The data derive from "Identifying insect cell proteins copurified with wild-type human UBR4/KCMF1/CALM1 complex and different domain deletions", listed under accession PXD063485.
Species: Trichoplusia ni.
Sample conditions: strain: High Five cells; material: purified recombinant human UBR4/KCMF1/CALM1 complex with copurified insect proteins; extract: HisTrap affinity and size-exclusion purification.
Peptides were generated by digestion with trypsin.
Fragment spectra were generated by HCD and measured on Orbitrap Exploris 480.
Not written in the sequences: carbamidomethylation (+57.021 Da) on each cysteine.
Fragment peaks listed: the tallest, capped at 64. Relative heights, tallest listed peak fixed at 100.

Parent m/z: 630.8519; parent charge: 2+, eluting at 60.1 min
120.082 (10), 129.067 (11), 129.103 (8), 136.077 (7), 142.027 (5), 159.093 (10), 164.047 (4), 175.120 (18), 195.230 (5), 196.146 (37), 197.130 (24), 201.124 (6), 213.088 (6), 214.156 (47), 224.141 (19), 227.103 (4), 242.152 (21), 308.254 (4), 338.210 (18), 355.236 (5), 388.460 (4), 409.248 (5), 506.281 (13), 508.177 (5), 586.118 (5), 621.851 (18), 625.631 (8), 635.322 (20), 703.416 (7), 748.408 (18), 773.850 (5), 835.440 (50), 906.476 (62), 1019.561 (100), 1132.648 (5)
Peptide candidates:
1. QILASLESMLR - confident, 99%
Modified residues: none | Precursor mass error: -1.2 ppm | Source protein: non-specific serine/threonine protein kinase (LOC113493668, A0A7E5VGT0) | Residues: 685-695
Explained peaks: 1019.561 -> y9 | 906.476 -> y8 | 835.440 -> y7 | 214.156 -> a2 | 242.152 -> b2 | 635.322 -> y5 | 224.141 -> b2-18 | 338.210 -> b3-17 | 748.408 -> y6 | 175.120 -> y1 | 621.851 -> precursor-18^2 | 506.281 -> y4 | 201.124 -> int. SL | 355.236 -> b3 | 409.248 -> b4-17 | 1132.648 -> y10